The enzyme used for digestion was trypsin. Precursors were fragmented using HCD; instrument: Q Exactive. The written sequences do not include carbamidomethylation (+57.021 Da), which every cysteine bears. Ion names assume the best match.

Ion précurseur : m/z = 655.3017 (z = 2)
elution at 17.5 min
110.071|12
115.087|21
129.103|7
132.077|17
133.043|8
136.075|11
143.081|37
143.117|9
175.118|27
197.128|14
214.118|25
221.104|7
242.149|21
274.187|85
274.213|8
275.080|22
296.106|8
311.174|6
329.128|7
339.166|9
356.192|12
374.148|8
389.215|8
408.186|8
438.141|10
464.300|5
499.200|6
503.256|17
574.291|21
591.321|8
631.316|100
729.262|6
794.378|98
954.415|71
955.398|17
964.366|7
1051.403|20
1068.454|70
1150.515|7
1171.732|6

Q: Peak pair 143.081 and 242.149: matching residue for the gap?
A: The step is 99.068; valine (V) has residue mass 99.068 and matches it.

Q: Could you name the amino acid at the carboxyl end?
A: Arginine (R)

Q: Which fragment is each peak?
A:
- 175.12: y1
- 274.19: y2
- 389.22: y3
- 503.26: y4
- 574.29: y5
- 631.32: y6
- 794.38: y7
- 954.42: y8
- 1068.45: y9
- 143.08: b2
- 242.15: b3
- 356.19: b4
- 339.17: b4-NH3
- 499.20: b5-NH3
- 115.09: a2
- 214.12: internal VN
- 275.08: internal NC
- 374.15: internal VNC
- 438.14: internal NCY
- 133.04: immonium C(cam)
- 136.08: immonium Y

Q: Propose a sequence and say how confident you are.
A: {"AAVNCYGANDVR": "99%"}

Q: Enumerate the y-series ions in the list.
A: y1, y2, y3, y4, y5, y6, y7, y8 and y9.

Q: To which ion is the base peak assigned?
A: m/z 631.316: y6, the last 6 residues (GANDVR), charge 1+.